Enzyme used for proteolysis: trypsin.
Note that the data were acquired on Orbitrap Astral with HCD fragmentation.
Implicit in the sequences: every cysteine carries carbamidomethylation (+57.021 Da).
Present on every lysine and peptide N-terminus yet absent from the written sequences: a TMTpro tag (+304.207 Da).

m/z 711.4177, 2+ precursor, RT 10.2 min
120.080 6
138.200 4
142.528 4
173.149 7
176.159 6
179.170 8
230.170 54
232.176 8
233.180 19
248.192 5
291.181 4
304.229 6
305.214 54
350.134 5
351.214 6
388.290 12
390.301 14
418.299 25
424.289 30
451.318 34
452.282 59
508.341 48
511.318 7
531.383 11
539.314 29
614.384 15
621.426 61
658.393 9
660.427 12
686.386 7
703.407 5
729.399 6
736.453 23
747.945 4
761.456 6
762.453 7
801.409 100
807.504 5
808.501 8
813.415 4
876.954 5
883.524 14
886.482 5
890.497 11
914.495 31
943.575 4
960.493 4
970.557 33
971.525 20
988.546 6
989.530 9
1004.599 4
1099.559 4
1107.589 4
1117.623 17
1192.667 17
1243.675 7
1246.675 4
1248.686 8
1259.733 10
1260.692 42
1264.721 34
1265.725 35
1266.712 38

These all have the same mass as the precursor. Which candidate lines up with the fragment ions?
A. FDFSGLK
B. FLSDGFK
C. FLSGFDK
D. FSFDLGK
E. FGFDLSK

Best fit: D

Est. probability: 0.99
Fragment ions: 801.409 is b4, 621.426 is y3, 452.282 is b1, 305.214 is cleaved tag, 508.341 is y2, 451.318 is y1, 970.557 is y6, 914.495 is b5, 424.289 is a1, 539.314 is b2, 736.453 is y4, 971.525 is b6, 883.524 is y5, 658.393 is a3, 686.386 is b3, 511.318 is a2, 120.080 is imm(F), 350.134 is internal SFD